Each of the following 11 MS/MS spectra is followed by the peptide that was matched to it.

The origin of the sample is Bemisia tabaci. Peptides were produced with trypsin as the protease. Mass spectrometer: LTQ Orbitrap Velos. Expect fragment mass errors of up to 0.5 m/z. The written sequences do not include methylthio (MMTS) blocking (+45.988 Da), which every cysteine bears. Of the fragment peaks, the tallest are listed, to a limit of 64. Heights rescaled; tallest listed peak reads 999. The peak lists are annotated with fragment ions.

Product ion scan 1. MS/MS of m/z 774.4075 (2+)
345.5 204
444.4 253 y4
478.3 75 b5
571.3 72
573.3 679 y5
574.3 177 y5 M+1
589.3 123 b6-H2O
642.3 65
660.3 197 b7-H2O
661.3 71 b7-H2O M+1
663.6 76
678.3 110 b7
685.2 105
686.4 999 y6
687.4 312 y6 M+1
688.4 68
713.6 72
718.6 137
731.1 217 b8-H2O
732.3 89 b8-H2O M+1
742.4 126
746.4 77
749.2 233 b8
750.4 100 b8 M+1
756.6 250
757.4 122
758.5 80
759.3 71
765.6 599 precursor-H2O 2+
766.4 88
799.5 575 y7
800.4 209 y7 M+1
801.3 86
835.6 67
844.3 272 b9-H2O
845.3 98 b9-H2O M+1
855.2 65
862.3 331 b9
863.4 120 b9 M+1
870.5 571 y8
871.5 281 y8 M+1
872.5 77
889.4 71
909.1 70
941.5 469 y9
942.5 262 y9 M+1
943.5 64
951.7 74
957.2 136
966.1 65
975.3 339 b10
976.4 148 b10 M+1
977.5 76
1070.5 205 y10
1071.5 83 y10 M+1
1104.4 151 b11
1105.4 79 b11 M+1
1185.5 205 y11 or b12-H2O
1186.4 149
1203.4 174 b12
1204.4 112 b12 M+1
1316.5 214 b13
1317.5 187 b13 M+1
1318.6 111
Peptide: GFGTDEAAIIEVLGR (prob. 99%)
PTMs: none

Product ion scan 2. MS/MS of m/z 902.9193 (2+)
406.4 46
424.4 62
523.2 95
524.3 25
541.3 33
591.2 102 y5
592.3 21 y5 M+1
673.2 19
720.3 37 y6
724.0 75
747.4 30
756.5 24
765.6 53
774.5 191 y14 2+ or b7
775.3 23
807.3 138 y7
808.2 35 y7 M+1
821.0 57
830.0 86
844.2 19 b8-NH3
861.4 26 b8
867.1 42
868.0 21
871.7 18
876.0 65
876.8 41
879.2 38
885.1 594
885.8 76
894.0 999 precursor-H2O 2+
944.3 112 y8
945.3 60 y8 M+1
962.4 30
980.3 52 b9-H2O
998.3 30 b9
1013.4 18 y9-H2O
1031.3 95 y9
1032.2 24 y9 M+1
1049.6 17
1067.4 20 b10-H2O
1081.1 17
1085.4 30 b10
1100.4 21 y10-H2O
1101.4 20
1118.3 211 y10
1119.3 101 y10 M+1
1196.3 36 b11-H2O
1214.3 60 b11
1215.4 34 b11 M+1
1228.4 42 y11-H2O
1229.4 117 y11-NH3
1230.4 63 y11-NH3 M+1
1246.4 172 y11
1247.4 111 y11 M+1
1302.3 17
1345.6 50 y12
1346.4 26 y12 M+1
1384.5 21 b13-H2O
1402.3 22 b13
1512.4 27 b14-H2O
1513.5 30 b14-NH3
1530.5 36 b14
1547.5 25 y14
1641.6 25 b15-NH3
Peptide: EQTTVQSSHSESTQQK (prob. 99%)
PTMs: none

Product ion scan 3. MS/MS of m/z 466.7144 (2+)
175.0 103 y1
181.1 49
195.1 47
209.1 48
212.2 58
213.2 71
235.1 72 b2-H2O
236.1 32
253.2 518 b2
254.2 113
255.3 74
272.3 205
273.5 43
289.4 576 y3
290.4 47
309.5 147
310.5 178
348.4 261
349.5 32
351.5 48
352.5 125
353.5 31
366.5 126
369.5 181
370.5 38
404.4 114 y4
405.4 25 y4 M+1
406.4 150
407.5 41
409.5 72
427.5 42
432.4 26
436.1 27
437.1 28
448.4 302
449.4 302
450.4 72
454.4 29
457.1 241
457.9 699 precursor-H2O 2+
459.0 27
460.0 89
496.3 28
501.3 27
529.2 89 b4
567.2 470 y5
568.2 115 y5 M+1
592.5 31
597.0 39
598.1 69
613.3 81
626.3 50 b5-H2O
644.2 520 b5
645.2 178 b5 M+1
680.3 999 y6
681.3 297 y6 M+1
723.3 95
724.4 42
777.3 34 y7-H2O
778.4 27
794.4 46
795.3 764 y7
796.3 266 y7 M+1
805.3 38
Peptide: HDLYDGGR (prob. 99%)
PTMs: none

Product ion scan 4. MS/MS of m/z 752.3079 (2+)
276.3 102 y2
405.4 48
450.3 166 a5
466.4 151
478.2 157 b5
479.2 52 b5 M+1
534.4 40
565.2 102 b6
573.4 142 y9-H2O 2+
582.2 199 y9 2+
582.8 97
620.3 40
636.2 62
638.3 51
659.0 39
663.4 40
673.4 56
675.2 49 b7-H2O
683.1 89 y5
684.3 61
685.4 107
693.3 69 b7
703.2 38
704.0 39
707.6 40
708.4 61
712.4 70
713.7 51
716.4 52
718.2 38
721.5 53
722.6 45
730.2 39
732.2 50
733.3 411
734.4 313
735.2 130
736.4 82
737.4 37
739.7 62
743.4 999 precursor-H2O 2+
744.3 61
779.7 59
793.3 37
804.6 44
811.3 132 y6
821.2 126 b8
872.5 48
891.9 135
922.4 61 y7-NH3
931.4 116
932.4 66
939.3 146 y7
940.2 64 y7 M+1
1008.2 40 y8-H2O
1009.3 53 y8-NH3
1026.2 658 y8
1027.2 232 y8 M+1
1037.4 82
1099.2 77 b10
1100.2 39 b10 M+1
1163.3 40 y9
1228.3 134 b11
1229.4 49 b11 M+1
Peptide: (pyro)-QGTAHSQQCEETR (prob. 90%)
PTMs: cyclisation to pyroglutamate on the N-terminus

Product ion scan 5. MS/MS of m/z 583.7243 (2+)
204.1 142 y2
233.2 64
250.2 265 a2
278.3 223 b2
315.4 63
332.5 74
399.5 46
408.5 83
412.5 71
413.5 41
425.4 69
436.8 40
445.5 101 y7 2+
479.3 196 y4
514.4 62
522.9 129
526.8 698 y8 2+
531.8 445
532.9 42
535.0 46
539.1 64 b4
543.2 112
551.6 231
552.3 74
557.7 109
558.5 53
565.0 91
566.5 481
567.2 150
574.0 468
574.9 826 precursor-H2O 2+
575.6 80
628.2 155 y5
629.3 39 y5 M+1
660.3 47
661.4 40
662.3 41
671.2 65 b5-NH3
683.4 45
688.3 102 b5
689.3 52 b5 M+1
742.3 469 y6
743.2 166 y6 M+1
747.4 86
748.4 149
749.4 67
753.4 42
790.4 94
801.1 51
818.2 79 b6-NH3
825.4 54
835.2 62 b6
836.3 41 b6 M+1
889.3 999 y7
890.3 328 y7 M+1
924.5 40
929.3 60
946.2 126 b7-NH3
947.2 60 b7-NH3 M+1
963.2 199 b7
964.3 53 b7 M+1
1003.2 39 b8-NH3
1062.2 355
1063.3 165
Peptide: NYM(ox)NCFQGK (prob. 99%)
PTMs: oxidation on M3

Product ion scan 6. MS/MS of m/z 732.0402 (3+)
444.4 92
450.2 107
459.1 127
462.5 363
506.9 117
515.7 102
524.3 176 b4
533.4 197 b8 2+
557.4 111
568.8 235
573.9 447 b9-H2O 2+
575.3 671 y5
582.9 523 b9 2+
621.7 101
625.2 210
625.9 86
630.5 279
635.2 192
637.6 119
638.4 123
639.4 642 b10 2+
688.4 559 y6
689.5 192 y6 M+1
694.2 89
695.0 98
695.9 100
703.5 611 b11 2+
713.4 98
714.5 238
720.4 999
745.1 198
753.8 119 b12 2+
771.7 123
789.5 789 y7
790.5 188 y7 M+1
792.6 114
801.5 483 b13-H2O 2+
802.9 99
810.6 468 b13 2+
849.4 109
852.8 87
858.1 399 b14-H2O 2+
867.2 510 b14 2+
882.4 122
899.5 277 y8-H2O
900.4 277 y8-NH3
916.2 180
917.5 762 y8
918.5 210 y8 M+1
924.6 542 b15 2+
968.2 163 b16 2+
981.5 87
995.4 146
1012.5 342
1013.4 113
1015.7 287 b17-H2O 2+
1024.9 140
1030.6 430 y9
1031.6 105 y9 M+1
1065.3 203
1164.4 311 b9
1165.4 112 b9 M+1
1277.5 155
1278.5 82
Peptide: WSHIYTQCVLQTLLDSLK (prob. 99%)
PTMs: only the fixed ones

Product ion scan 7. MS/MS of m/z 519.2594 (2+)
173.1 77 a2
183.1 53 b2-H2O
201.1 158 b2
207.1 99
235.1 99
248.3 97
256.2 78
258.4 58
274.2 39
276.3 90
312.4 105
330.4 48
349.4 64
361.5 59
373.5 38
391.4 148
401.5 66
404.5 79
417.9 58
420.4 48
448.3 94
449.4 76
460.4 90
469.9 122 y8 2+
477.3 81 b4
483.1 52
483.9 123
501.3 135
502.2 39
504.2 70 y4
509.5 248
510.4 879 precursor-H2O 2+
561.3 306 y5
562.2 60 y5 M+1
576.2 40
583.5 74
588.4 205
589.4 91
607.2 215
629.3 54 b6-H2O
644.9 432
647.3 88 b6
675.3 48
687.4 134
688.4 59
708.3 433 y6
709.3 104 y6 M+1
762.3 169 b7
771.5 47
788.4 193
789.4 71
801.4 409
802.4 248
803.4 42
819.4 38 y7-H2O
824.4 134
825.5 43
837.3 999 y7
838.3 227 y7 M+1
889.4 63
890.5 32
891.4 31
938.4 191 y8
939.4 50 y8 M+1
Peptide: VTEFGIDEK (prob. 99%)
PTMs: none

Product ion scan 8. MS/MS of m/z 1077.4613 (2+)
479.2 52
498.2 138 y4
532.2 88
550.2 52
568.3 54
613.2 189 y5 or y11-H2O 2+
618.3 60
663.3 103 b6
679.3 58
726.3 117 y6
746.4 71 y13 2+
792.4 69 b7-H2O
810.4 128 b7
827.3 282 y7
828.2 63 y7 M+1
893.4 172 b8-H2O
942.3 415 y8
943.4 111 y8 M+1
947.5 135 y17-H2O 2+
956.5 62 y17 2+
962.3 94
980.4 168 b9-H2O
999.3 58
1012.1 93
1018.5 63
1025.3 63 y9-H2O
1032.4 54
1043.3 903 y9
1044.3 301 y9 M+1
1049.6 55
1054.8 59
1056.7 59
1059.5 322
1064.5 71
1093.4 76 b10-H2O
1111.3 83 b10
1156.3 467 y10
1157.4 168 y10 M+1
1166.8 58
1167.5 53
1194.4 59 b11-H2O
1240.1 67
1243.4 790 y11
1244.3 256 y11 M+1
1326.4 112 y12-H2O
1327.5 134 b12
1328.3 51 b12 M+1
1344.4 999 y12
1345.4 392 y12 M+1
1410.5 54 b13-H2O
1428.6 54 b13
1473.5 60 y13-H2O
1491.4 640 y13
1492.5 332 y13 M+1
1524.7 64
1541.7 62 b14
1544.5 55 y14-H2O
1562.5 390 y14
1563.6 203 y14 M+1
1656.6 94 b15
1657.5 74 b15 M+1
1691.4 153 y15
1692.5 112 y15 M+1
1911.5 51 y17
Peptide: IEGYEAFTSLTDTLDSCDK (prob. 99%)
PTMs: only the fixed ones

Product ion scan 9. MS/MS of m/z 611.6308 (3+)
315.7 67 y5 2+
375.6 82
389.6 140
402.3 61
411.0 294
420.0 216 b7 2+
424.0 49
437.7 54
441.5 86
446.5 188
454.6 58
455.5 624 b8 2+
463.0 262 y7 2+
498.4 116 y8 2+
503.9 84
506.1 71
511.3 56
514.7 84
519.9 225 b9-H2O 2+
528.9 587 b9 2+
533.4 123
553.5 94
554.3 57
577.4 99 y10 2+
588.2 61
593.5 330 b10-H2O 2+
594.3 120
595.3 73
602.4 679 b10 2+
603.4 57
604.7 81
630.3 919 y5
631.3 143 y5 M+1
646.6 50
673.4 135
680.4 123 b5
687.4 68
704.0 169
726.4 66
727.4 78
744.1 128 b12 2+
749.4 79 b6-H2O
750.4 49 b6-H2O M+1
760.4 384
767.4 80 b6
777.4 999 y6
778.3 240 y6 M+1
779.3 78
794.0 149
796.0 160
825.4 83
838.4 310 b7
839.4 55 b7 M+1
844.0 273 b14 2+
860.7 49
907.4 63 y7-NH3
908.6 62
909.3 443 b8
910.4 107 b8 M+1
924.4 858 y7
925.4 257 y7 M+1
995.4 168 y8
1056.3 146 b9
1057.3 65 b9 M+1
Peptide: RNDFFSAAFFPWAEK (prob. 99%)
PTMs: none

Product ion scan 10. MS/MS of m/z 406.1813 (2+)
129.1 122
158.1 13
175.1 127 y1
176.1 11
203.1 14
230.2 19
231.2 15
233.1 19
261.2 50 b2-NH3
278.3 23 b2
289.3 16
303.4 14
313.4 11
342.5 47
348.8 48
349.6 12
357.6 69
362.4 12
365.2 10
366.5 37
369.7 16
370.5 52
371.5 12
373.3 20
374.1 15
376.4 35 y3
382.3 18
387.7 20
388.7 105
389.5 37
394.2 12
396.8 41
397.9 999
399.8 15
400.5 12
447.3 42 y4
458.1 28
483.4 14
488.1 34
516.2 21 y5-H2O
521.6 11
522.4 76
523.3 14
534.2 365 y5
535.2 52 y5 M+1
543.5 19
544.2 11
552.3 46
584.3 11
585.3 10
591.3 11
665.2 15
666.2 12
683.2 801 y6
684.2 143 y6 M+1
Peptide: KCSASNR (prob. 99%)
PTMs: only the fixed ones

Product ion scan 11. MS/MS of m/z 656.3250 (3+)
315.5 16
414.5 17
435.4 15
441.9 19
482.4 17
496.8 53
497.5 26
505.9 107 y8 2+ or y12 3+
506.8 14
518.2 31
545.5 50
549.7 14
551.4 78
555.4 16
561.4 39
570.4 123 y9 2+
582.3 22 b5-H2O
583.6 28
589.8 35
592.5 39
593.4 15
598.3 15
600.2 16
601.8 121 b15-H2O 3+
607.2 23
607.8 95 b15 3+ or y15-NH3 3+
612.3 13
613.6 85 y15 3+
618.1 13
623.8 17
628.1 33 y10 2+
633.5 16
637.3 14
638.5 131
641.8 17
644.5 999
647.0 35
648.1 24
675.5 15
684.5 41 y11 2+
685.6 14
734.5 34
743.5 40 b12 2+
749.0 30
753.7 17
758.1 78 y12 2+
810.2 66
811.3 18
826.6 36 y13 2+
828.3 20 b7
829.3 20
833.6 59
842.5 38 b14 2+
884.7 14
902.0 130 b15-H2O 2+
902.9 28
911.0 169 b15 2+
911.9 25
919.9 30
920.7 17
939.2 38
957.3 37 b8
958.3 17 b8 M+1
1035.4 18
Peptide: EADHFIDEKREDVVHK (prob. 99%)
PTMs: none